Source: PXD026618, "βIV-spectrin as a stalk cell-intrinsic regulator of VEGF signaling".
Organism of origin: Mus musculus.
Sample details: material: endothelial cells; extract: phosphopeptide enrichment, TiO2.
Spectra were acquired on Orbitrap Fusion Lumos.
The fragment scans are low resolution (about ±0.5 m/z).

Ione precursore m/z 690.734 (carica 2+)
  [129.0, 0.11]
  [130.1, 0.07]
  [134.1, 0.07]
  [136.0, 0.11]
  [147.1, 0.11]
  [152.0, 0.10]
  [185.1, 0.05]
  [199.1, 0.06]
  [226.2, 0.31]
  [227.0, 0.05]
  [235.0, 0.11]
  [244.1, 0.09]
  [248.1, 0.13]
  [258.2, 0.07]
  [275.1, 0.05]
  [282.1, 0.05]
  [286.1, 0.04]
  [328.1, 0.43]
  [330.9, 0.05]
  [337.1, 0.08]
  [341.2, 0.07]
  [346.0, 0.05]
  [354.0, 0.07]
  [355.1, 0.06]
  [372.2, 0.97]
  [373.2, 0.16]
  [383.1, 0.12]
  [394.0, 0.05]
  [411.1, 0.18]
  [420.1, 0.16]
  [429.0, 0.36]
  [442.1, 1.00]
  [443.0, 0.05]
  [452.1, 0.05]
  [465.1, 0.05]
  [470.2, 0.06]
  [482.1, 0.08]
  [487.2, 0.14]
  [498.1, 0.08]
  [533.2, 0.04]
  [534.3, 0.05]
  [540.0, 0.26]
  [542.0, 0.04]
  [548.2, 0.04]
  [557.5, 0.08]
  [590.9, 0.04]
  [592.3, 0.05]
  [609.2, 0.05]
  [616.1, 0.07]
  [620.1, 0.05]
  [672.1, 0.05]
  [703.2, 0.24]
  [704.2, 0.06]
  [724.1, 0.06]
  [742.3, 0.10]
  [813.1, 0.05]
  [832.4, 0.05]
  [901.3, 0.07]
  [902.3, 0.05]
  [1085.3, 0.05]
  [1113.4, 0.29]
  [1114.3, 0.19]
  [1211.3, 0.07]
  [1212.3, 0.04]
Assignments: 372.2 is y3; 703.2 is y6; 1114.3 is y9; 373.2 is y3+i; 487.2 is y4; 147.1 is y1; 129.0 is y1-H2O; 557.5 is y9(2+); 258.2 is y2-NH3; 901.3 is y8-H3PO4; 616.1 is y5; 354.0 is a3; 704.2 is y6+i; 470.2 is y4-NH3; 592.3 is y10-H3PO4(2+); 832.4 is y7; 275.1 is y2; 902.3 is y8-H3PO4+i
Rank 1: VS[Phospho]DS[Phospho]ESEDPQK
Reliability: confident, 99%
Other contenders: none
Share of listed intensity explained: 32%
Protein match: Protein IWS1 homolog (Iws1, Q8C1D8)
Location: 247-257
Taxon: Mus musculus
Neutral mass: 1379.453 Da